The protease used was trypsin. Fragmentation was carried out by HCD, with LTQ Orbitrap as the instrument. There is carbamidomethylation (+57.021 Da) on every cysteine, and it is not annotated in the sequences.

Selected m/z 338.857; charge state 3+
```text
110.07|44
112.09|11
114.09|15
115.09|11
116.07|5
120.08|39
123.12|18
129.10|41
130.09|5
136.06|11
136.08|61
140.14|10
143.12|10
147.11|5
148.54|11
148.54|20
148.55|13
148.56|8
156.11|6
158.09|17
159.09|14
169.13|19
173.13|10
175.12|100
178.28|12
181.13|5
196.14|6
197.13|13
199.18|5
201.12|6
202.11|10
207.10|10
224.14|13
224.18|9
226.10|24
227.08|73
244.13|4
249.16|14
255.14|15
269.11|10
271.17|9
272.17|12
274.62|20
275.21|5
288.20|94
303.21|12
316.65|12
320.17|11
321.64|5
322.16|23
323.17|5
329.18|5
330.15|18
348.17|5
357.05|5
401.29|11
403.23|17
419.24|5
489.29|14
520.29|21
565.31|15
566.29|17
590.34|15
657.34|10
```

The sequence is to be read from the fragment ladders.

Neutral mass 1013.549 Da (precursor m/z 338.857, 3+).

The y series is read from the C-terminus and starts from water plus a proton (19.018):
y1 175.12: +156.10 = R
y2 272.17: +97.05 = P
y3 419.24: +147.07 = F
y4 520.29: +101.05 = T
y5 657.34: +137.05 = H
How far from the last y ion to MH+? 357.22 = residues left unassigned

So far the sequence reads [357.22 Da]HTFPR, with masses in place of the unread parts.

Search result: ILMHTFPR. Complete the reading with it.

- ILM: calculated 357.209, observed 357.22
The whole peptide comes to 1013.548 Da, against 1013.549 measured.

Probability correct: 99%
Ion assignments: 175.12 y1 | 272.17 y2 | 419.24 y3 | 520.29 y4 | 657.34 y5 | 329.18 y5++ | 158.09 y1-NH3 | 255.14 y2-NH3 | 320.17 y5-H2O++ | 199.18 a2 | 110.07 immonium H | 112.09 immonium R-NH3 | 120.08 immonium F